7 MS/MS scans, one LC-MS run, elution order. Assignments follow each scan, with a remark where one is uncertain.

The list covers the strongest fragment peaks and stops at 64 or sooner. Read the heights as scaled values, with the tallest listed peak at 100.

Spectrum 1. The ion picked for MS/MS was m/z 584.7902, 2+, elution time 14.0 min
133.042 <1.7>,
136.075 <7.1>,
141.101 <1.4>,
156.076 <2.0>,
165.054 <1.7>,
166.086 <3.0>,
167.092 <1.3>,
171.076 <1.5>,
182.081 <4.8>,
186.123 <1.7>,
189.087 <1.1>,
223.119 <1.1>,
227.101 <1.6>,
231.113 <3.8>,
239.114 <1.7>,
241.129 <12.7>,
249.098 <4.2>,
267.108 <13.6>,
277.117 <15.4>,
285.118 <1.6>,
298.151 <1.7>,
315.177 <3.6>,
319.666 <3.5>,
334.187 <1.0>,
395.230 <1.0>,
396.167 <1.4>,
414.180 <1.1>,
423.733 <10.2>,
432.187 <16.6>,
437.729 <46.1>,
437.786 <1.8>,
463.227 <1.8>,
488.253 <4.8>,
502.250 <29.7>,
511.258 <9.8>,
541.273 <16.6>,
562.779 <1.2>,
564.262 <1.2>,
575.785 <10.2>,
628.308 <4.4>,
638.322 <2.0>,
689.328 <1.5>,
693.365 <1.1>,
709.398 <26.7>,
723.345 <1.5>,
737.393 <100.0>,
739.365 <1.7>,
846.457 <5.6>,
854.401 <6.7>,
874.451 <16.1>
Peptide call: [+57.0215]-TRPEPVHEF [75%]
What each peak is:
* 166.09 = y1 +F
* 432.19 = y3 +HE
* 628.31 = y5 +PV
* 854.40 = y7 +PE
* 315.18 = b2 +[+57.0215]-TR
* 541.27 = b4 +PE
* 638.32 = b5 +P
* 319.67 = b5²⁺
* 737.39 = b6 +V
* 874.45 = b7 +H
* 437.73 = b7²⁺
* 502.25 = b8²⁺ +E
* 277.12 = y2-H2O
* 414.18 = y3-H2O
* 298.15 = b2-NH3
* 709.40 = a6
* 846.46 = a7
* 575.79 = parent-H2O²⁺
* 227.10 = int. PE
* 239.11 = int. HE-CO
* 249.10 = int. HE-H2O
* 267.11 = int. HE
* 334.19 = int. PVH
* 463.23 = int. EPVH
* 689.33 = int. PEPVHE

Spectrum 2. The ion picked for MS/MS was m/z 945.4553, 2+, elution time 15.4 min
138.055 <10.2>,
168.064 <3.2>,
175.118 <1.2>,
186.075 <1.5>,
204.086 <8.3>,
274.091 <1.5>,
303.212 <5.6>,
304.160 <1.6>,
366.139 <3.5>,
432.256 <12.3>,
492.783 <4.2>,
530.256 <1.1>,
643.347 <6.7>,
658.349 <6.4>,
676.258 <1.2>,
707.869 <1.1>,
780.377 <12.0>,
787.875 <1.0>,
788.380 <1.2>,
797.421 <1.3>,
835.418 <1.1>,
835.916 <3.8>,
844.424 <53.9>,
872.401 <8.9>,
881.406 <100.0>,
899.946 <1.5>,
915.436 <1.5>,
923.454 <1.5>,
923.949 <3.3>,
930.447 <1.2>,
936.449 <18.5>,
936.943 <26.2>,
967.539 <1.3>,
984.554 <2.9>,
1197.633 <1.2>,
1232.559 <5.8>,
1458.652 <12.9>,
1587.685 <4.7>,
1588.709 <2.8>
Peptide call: SDLC[+57.0215]EATEAVRPEERK [99%]
Formula: C76H128N24O30S
Protein: ADAMTS-like protein 2 (Adamtsl2, Q7TSK7)
Protein's organism: Mus musculus
Stretches of unproven order: S1-D2, T7-E8, A9-R11, P12-E13
What each peak is:
* 303.21 = y2 +RK
* 432.26 = y3 +E
* 658.35 = y5 +PE
* 984.55 = y8 +AVR
* 492.78 = y8²⁺
* 643.35 = y11²⁺ +ATE
* 707.87 = y12²⁺ +E
* 787.88 = y13²⁺ +C[+57.0215]
* 844.42 = y14²⁺ +L
* 676.26 = b6
* 1232.56 = b11
* 1458.65 = b13 +PE
* 1587.69 = b14 +E
* 872.40 = b15²⁺ +R
* 797.42 = y6-NH3
* 967.54 = y8-NH3
* 1197.63 = y10-NH3
* 835.42 = y14-H2O²⁺
* 835.92 = y14-NH3²⁺
* 936.45 = parent-H2O²⁺
* 936.94 = parent-NH3²⁺
* 788.38 = y13²⁺+i

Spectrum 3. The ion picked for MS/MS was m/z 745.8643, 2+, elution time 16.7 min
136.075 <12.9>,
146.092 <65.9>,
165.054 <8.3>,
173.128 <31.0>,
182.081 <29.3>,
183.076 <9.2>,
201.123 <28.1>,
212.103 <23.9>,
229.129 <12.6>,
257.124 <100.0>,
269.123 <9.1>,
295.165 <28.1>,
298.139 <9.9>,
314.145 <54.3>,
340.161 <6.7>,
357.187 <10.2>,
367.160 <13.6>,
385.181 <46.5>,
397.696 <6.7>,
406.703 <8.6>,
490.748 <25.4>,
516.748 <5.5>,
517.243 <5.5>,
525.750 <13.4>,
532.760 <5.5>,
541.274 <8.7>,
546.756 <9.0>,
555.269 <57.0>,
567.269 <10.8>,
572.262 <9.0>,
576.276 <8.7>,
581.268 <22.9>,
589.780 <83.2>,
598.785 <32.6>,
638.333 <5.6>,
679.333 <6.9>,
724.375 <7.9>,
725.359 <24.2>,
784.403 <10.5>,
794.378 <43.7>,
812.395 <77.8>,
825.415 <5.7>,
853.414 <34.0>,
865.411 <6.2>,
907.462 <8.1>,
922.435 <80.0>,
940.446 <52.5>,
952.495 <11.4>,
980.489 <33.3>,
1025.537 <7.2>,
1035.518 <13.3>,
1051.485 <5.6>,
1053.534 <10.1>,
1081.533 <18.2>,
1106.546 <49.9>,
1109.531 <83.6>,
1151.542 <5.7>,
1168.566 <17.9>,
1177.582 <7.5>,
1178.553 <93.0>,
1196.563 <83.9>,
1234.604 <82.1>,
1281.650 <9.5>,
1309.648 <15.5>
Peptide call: [+57.0215]-AQGAPRSSPAESLY [75%]
What each peak is:
* 182.08 = y1 +Y
* 295.17 = y2 +L
* 679.33 = y6
* 1106.55 = y10
* 1177.58 = y11 +A
* 1234.60 = y12 +G
* 257.12 = b2 +[+57.0215]-AQ
* 314.15 = b3 +G
* 385.18 = b4 +A
* 638.33 = b6 +PR
* 812.40 = b8 +SS
* 406.70 = b8²⁺
* 980.49 = b10 +PA
* 490.75 = b10²⁺
* 1109.53 = b11 +E
* 555.27 = b11²⁺
* 1196.56 = b12 +S
* 598.79 = b12²⁺
* 1309.65 = b13 +L
* 397.70 = b8-H2O²⁺
* 546.76 = b11-NH3²⁺
* 1178.55 = b12-H2O
* 589.78 = b12-H2O²⁺
* 229.13 = a2
* 357.19 = a4
* 784.40 = a8
* 952.50 = a10
* 1081.53 = a11
* 1168.57 = a12
* 1281.65 = a13
* 173.13 = int. SL-CO
* 201.12 = int. SL
* 298.14 = int. PAE
* 136.08 = imm(Y)

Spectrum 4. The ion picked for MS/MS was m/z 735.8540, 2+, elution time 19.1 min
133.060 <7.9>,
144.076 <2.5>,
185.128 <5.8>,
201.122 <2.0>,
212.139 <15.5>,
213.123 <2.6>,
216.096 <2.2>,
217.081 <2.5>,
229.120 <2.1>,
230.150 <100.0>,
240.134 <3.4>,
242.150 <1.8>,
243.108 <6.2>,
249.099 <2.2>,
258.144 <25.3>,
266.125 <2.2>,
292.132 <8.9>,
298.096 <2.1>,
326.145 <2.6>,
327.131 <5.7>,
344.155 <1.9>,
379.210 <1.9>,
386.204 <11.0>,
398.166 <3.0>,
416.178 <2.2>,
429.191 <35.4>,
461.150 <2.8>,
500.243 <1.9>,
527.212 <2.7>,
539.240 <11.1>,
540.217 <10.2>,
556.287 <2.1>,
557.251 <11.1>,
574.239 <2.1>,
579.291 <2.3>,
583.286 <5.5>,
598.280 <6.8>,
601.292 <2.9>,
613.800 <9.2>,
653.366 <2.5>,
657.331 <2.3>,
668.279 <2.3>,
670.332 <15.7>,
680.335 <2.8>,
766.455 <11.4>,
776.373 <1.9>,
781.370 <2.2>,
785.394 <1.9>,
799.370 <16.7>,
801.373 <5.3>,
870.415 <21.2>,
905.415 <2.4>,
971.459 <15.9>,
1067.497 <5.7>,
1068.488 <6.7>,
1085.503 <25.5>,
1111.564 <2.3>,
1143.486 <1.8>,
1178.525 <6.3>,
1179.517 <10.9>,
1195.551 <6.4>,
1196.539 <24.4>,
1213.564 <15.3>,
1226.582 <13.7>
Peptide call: [+57.0215]-SLQNTAEIQHC[+57.0215]L [55%]
What each peak is:
* 292.13 = y2 +C[+57.0215]L
* 429.19 = y3 +H
* 557.25 = y4 +Q
* 670.33 = y5 +I
* 799.37 = y6 +E
* 870.42 = y7 +A
* 971.46 = y8 +T
* 1085.50 = y9 +N
* 1213.56 = y10 +Q
* 258.14 = b2 +[+57.0215]-SL
* 386.20 = b3 +Q
* 500.24 = b4 +N
* 601.29 = b5 +T
* 801.37 = b7 +AE
* 539.24 = y4-H2O
* 540.22 = y4-NH3
* 781.37 = y6-H2O
* 1067.50 = y9-H2O
* 1195.55 = y10-H2O
* 1196.54 = y10-NH3
* 598.28 = y10-H2O²⁺
* 240.13 = b2-H2O
* 583.29 = b5-H2O
* 230.15 = a2
* 216.10 = int. NT
* 242.15 = int. LQ
* 243.11 = int. QN
* 266.13 = int. QH
* 298.10 = int. HC[+57.0215]
* 326.15 = int. QNT-H2O
* 344.16 = int. QNT
* 379.21 = int. IQH
* 416.18 = int. NTAE

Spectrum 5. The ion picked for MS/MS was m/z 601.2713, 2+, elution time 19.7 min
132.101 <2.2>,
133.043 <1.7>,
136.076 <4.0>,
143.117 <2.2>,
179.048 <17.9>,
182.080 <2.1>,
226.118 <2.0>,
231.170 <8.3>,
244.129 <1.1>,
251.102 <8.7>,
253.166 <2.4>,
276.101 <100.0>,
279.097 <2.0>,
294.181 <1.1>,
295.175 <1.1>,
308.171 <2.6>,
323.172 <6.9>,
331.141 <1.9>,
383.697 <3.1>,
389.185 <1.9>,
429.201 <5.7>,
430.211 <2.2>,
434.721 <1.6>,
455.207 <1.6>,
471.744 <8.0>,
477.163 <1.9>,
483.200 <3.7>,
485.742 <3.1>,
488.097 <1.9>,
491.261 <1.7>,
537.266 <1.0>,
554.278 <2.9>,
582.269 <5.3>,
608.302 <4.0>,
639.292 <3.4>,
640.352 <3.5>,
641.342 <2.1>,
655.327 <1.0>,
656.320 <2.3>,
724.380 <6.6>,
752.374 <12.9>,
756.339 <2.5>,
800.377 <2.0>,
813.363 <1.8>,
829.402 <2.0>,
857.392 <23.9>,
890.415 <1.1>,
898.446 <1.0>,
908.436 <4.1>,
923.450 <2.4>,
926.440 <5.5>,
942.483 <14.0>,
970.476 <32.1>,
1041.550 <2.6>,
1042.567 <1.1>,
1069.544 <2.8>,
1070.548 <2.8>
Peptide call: DYDTVAGADKF [70%]
What each peak is:
* 294.18 = y2 +KF
* 537.27 = y5 +GAD
* 608.30 = y6 +A
* 923.45 = y9 +DTV
* 279.10 = b2 +DY
* 477.16 = b4-H2O
* 251.10 = a2
* 136.08 = imm(Y)

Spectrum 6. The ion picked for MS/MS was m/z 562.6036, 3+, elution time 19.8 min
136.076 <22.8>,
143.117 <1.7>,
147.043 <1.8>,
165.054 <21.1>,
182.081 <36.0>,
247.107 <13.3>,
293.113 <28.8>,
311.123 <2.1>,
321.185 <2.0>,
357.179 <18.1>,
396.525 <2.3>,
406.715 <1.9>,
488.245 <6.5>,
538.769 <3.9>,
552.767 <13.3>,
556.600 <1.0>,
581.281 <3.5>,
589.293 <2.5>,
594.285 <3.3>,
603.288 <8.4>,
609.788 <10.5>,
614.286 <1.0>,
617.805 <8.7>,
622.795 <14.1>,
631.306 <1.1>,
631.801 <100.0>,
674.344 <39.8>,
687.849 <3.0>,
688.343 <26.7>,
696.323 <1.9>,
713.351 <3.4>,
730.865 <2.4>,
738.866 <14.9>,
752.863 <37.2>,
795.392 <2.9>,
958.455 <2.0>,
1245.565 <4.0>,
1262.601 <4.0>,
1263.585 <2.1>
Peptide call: RRPMD[+57.0215]VYETGIEY [30%] or [+57.0215]-RRPMDVYETGIEY [20%] or RRPM[+57.0215]DVYETGIEY [15%]
Localization is not certain.
What each peak is for the first candidate:
* 182.08 = y1 +Y
* 311.12 = y2 +E
* 713.35 = b5
* 357.18 = b5²⁺
* 406.72 = b6²⁺ +V
* 488.25 = b7²⁺ +Y
* 552.77 = b8²⁺ +E
* 603.29 = b9²⁺ +T
* 1262.60 = b10 +G
* 631.80 = b10²⁺
* 688.34 = b11²⁺ +I
* 752.86 = b12²⁺ +E
* 293.11 = y2-H2O
* 696.32 = b5-NH3
* 795.39 = b6-NH3
* 958.46 = b7-NH3
* 594.29 = b9-H2O²⁺
* 1245.57 = b10-NH3
* 622.80 = b10-H2O²⁺
* 556.60 = parent-H2O³⁺
* 136.08 = imm(Y)

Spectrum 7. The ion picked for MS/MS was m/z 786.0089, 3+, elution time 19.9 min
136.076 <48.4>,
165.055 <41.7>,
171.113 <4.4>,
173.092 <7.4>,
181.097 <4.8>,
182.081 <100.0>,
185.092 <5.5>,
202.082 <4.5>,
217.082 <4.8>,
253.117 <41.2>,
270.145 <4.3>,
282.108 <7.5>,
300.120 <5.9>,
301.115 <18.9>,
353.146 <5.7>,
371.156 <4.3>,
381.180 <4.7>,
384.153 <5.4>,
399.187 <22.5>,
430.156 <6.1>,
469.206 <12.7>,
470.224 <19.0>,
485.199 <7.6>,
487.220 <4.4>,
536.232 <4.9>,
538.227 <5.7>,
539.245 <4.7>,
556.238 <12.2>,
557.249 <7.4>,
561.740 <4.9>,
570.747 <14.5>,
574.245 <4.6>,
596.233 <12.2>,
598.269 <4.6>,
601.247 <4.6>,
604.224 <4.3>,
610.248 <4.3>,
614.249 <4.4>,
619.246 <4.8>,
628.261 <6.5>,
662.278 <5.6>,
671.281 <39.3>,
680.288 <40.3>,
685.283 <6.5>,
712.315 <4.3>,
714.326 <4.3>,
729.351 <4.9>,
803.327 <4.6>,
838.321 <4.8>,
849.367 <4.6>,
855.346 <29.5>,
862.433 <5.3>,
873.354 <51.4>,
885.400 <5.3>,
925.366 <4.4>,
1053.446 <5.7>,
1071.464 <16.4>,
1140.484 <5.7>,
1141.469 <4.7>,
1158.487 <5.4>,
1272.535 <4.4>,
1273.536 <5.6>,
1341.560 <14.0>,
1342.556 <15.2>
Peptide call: APTEASDNSPTSNSLEGGADTTAY [90%]
Formula: C95H146N26O44
Protein: ADAMTS-like protein 2 (Adamtsl2, Q7TSK7)
Protein's organism: Mus musculus
Stretches of unproven order: A1-T3, D7-S9, P10-T11, S14-T22
What each peak is:
* 182.08 = y1 +Y
* 253.12 = y2 +A
* 270.15 = b3 +APT
* 399.19 = b4 +E
* 470.22 = b5 +A
* 557.25 = b6 +S
* 873.35 = b9 +DNS
* 1071.46 = b11 +PT
* 1158.49 = b12 +S
* 1272.54 = b13 +N
* 680.29 = y7-H2O
* 381.18 = b4-H2O
* 539.25 = b6-H2O
* 855.35 = b9-H2O
* 1053.45 = b11-H2O
* 1140.48 = b12-H2O
* 1141.47 = b12-NH3
* 1341.56 = b14-H2O
* 1342.56 = b14-NH3
* 173.09 = int. TA
* 185.09 = int. SP
* 202.08 = int. NS
* 217.08 = int. DT
* 301.12 = int. GGAD
* 601.25 = int. PTEASD
* 136.08 = imm(Y)
* 1273.54 = b13+i

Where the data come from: The sample material stems from Mus musculus. The enzyme used for digestion was chymotrypsin. Measured on Q Exactive (HCD).